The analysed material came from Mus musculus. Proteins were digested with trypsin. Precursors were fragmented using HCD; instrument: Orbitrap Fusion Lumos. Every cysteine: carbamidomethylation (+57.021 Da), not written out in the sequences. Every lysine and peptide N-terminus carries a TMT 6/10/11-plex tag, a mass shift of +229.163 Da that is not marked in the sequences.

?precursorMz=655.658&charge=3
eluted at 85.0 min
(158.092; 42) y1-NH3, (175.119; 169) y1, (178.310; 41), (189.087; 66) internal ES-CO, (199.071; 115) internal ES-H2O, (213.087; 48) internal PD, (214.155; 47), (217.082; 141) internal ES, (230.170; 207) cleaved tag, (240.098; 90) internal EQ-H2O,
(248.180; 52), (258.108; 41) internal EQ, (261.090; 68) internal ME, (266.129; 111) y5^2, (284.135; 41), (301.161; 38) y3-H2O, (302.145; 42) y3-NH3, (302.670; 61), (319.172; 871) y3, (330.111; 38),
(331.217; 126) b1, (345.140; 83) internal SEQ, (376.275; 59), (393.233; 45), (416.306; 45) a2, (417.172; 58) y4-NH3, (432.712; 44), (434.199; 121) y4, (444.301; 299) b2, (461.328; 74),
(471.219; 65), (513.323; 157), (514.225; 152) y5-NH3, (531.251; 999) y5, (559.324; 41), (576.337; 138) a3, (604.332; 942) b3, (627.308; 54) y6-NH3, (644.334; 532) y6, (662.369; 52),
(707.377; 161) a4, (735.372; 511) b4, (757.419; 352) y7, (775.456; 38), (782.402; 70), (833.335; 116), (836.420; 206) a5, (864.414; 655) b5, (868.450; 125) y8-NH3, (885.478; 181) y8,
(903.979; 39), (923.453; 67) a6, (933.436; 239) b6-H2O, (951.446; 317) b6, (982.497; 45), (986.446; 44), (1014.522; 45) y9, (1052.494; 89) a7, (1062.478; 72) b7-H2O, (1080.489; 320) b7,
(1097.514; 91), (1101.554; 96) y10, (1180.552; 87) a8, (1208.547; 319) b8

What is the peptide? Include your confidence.
TLCMESEQILPDGSR
Estimated probability: 0.99
Close rivals: n/a

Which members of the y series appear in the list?
y1, y3, y4, y5, y6, y7, y8, y9 and y10.

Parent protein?
Sucrase-isomaltase, intestinal (Mgam, A0A571BF69), residues 3224 to 3238 (other genes whose proteins hold it: 1).

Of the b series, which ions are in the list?
b1, b2, b3, b4, b5, b6, b7 and b8.